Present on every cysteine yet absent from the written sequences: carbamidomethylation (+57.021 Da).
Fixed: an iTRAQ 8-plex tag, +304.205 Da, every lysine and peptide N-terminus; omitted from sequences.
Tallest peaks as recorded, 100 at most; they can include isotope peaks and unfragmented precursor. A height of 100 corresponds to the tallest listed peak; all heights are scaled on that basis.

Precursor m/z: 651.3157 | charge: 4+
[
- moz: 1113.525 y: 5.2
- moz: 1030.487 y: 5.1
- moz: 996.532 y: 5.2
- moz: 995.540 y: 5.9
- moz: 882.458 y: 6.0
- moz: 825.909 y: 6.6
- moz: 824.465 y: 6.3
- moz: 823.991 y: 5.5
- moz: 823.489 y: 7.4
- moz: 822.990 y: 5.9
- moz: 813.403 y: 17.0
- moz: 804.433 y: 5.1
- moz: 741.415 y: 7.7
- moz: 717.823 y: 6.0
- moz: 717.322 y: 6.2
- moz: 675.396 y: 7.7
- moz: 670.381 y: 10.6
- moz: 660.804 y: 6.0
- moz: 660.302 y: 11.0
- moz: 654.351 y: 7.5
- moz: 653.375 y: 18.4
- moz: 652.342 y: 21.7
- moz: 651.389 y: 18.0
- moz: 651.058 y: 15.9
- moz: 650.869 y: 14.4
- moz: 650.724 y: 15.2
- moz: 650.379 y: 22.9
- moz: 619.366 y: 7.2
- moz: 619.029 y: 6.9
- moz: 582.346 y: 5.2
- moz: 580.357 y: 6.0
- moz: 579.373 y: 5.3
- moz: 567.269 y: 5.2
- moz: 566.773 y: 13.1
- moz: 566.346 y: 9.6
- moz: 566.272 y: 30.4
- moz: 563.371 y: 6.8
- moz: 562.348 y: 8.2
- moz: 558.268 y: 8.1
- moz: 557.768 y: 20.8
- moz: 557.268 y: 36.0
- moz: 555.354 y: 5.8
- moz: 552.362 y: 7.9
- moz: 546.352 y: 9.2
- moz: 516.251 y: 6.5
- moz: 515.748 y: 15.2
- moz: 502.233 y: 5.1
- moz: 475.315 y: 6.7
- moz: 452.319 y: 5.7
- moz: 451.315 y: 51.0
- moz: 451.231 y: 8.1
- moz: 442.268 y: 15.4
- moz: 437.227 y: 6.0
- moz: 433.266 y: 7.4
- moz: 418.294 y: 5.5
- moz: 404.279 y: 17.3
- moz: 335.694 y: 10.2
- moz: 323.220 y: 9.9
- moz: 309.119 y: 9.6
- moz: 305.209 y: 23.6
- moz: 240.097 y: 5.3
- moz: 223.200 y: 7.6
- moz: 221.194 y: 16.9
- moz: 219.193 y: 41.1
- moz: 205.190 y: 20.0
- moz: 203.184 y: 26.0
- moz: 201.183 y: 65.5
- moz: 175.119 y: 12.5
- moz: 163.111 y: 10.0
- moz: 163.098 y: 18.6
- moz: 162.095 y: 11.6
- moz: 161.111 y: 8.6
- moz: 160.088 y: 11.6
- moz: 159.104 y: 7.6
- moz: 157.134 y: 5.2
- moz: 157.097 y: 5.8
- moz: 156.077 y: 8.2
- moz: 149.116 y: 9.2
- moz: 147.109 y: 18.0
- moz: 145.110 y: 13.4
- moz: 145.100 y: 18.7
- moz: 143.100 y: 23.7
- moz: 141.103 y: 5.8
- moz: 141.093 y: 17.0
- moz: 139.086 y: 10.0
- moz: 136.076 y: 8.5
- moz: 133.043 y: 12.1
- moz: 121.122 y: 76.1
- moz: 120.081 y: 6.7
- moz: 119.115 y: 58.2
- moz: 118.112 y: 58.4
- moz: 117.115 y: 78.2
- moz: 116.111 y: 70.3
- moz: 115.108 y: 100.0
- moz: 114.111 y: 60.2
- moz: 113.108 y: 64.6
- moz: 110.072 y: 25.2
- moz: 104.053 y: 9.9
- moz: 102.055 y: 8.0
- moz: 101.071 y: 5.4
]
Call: HLDACETMGNATAICSDK (prob. 0.99)
Mods: only the fixed ones; Precursor mass error: -4.2 ppm; Intensity explained: 57%; Bond coverage: 13 of 17; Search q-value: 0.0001
Annotation: y1 451.315 | y2 566.346 | y3 653.375 | y4 813.403 | b1 442.268 | b2 555.354 | b3 670.381 | b3++ 335.694 | b4 741.415 | b5++ 451.231 | b6 1030.487 | b6++ 515.748 | b7++ 566.272 | b9++ 660.302 | b10++ 717.322 | b7-H2O 1113.525 | b7-H2O++ 557.268 | imm. E 102.055 | imm. M 104.053 | imm. H 110.072 | imm. C(cam) 133.043 | tag ion 305.209 | reporter 113.108 | reporter 114.111 | reporter 115.108 | reporter 116.111 | reporter 117.115 | reporter 118.112 | reporter 119.115 | reporter 121.122 | y1 isotope 452.319 | b6++ isotope 516.251 | b7-H2O++ isotope 557.768 | b7-H2O++ 2nd isotope 558.268 | b7++ isotope 566.773 | b9++ isotope 660.804 | b10++ isotope 717.823

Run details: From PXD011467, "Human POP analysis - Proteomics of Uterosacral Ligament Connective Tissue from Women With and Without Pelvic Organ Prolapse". Sample origin: Homo sapiens. The study looks for proteins that differ in uterosacral ligament connective tissue between women with pelvic organ prolapse and control women. Tissue from four prolapse patients and four controls was labelled with iTRAQ, and the labelled samples were pooled and analysed together; candidates were checked by western blot. Sample details: material: uterosacral ligament connective tissue. Digest: trypsin. Measurements were performed with Q Exactive as the instrument.